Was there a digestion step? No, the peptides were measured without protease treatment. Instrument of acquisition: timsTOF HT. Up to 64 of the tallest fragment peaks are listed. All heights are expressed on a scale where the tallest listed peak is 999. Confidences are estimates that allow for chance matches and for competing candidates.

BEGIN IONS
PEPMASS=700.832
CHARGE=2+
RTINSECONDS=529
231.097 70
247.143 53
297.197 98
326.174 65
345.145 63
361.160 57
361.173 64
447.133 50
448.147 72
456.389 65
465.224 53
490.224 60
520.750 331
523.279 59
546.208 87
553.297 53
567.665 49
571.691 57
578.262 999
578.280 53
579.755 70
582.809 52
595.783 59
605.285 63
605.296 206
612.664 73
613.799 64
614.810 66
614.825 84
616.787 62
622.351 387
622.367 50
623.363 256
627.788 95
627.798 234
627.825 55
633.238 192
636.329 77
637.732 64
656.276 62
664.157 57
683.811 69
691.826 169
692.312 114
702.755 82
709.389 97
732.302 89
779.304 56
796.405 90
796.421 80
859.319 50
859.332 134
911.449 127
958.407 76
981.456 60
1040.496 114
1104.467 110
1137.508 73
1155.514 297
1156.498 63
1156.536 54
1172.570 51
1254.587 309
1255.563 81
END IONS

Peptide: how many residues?
13 residues.

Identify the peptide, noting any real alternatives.
PAKPEVSSDEDVQ (confidence 0.99)

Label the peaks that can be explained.
297.197  b3
361.173  y3
520.750  b10²⁺
523.279  b5
578.262  b11²⁺
616.787  y11²⁺
622.351  b6
627.798  b12²⁺
691.826  precursor-H2O²⁺
692.312  precursor-NH3²⁺
709.389  b7
779.304  y7
796.421  b8
911.449  b9
1040.496  b10
1104.467  y10
1137.508  b11-H2O
1155.514  b11
1254.587  b12